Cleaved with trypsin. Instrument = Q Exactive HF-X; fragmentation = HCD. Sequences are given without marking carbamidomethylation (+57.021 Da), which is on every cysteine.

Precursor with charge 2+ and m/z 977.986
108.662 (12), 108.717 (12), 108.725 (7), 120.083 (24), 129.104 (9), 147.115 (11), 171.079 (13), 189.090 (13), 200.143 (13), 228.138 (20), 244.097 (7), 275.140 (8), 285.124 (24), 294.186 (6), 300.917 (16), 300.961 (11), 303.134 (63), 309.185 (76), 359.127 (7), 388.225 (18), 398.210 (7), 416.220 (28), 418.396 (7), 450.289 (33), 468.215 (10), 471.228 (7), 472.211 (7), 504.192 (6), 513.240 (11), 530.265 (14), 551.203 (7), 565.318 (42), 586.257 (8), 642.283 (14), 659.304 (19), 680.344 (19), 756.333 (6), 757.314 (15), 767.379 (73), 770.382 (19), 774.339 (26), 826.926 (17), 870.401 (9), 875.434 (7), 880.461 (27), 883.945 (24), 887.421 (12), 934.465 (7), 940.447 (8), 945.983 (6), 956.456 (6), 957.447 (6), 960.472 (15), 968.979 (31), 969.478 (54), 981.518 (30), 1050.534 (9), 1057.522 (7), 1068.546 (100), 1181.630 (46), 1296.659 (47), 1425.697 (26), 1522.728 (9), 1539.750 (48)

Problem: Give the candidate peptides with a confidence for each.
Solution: STNLNEDISTISDDRFK - near certain

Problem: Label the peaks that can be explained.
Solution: 120.083 (F immonium) | 129.104 (y1-H2O) | 147.115 (y1) | 171.079 (b2-H2O) | 189.090 (b2) | 200.143 (int(NL-CO)) | 228.138 (int(NL)) | 244.097 (int(NE)) | 275.140 (a3) | 285.124 (b3-H2O) | 294.186 (y2) | 303.134 (b3) | 359.127 (int(NED)) | 388.225 (a4) | 398.210 (b4-H2O) | 416.220 (b4) | 450.289 (y3) | 471.228 (int(NLNE)) | 472.211 (int(LNED)) | 513.240 (b5-NH3) | 530.265 (b5) | 565.318 (y4) | 642.283 (b6-NH3) | 659.304 (b6) | 680.344 (y5) | 756.333 (b7-H2O) | 757.314 (b7-NH3) | 767.379 (y6) | 770.382 (y13 2+) | 774.339 (b7) | 826.926 (y14 2+) | 870.401 (b8-NH3) | 875.434 (y15-NH3 2+) | 880.461 (y7) | 883.945 (y15 2+) | 887.421 (b8) | 934.465 (y16 2+) | 956.456 (b9-H2O) | 968.979 (precursor-H2O 2+) | 969.478 (precursor-NH3 2+) | 981.518 (y8) | 1050.534 (y9-H2O) | 1068.546 (y9) | 1181.630 (y10) | 1296.659 (y11) | 1425.697 (y12) | 1522.728 (y13-NH3) | 1539.750 (y13)

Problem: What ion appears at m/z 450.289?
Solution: m/z 450.289 is assigned as y3, that is, the last 3 residues (RFK), charge 1+.

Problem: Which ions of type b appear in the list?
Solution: b2, b3, b4, b5, b6, b7 and b8.